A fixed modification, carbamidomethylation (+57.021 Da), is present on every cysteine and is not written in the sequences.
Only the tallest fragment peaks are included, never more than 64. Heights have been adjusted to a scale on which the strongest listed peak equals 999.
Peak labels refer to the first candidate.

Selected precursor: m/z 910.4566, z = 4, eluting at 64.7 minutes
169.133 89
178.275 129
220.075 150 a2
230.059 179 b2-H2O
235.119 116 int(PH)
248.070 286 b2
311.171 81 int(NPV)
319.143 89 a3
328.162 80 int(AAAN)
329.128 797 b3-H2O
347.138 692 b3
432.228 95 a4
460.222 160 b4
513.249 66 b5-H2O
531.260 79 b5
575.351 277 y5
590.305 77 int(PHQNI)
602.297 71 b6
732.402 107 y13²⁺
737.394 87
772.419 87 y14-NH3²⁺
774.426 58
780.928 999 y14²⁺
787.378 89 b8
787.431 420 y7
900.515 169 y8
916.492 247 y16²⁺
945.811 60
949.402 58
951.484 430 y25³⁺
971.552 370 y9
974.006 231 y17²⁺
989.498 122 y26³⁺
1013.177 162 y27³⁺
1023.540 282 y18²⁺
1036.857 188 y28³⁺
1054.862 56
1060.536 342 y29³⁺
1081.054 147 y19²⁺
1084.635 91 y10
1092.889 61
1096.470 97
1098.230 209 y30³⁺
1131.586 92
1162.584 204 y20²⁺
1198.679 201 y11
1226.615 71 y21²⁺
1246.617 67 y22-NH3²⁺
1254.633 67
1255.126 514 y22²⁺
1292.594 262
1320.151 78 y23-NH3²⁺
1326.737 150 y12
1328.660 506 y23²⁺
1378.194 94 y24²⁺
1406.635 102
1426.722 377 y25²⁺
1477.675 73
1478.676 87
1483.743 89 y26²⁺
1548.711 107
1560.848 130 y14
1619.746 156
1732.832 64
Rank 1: CSVIAAANPVFGQYDVN[+0.9840]RDPHQNIALPDSLLSR (high)
Monoisotopic mass: 3637.7947 Da
Error: +0.7 ppm
Intensity explained: 86%
Bond coverage: 25 of 32
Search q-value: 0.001
From protein: DNA replication licensing factor MCM3 (MCM3, P24279)

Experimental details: The sample under study is from Saccharomyces cerevisiae. Experimental condition: run type: fraction series; material: purified MCM2-7 double hexamer-Sld3/Sld7 protein complex; treatment: BS3 crosslinking; dose: 5 mM BS3; extract: tryptic peptides, size exclusion enriched crosslinked peptides; fraction: SEC fraction 7. For digestion, trypsin was used. These spectra were measured on Orbitrap Fusion Lumos.